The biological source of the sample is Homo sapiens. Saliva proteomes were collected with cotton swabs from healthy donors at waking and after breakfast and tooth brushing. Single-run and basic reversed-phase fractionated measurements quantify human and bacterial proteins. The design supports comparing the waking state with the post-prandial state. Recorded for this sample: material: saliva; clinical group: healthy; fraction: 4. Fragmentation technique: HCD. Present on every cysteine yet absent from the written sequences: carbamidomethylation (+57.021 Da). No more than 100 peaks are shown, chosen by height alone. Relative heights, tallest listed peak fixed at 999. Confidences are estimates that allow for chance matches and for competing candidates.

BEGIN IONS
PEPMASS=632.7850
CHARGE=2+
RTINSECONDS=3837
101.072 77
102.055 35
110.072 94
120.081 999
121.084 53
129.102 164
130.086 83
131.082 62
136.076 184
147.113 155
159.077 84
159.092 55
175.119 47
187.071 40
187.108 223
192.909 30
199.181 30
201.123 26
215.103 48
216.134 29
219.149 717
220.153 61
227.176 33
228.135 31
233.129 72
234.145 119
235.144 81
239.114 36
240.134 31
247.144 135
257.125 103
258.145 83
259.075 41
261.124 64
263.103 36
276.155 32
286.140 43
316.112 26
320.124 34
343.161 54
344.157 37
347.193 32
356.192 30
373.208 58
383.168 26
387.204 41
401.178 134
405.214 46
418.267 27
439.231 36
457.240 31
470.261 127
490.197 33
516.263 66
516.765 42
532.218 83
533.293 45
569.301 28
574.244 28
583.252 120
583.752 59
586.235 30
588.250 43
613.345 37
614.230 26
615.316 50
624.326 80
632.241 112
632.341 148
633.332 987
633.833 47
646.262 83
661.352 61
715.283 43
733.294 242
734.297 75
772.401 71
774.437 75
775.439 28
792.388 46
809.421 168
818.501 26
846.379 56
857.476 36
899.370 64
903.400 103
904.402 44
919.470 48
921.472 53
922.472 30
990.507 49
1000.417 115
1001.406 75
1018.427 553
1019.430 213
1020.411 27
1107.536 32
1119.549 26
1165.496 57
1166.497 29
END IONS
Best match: VFN[+0.9840]GLSNMGSHT (confidence 99%)
PTMs: deamidation on N3; Share of listed intensity explained: 49%; Protein match: Suprabasin (SBSN, Q6UWP8); Observed mass: 1263.555 Da
Ion assignments: 257.125 (y2), 344.157 (y3), 401.178 (y4), 532.218 (y5), 646.262 (y6), 733.294 (y7), 846.379 (y8), 903.400 (y9), 1018.427 (y10), 1165.496 (y11), 583.252 (y11^2), 247.144 (b2), 102.055 (y1-18), 239.114 (y2-18), 383.168 (y4-18), 715.283 (y7-18), 1000.417 (y10-18), 1001.406 (y10-17), 574.244 (y11-18^2), 219.149 (a2), 201.123 (int. LS), 240.134 (int. GLS-18), 258.145 (int. GLS), 263.103 (int. FN[+0.9840]), 286.140 (int. N[+0.9840]GL), 320.124 (int. FN[+0.9840]G), 110.072 (immonium H), 120.081 (immonium F), 121.084 (immonium F 13C), 220.153 (a2 13C), 583.752 (y11^2 13C), 734.297 (y7 13C), 904.402 (y9 13C), 1019.430 (y10 13C), 1166.497 (y11 13C)